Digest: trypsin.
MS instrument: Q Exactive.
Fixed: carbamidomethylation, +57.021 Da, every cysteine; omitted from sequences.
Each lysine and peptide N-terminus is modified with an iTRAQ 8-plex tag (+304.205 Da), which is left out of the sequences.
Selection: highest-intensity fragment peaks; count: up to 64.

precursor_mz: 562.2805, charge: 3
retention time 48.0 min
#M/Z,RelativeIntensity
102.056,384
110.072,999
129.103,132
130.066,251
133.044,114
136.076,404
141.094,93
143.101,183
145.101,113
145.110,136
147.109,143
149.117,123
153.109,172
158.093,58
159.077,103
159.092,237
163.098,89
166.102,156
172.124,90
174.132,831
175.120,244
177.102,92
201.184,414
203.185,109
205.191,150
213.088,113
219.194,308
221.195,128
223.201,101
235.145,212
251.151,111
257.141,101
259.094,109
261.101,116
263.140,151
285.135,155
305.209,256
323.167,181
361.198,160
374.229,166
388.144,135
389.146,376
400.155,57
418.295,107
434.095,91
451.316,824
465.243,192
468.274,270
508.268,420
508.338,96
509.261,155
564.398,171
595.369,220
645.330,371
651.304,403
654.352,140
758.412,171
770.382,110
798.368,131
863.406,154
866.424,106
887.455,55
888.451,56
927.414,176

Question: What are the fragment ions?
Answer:
  175.120 y1+
  361.198 y2+
  508.268 y3+
  645.330 y4+
  323.167 y4++
  758.412 y5+
  887.455 y6+
  465.243 b1+
  651.304 b3+
  798.368 b4+
  927.414 b5+
  158.093 y1-NH3+
  770.382 a4+
  102.056 E immonium
  110.072 H immonium
  133.044 C(cam) immonium
  159.092 W immonium
  888.451 y6+ M+1

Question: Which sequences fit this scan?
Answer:
#1 CEGFELHFWR, good, 90%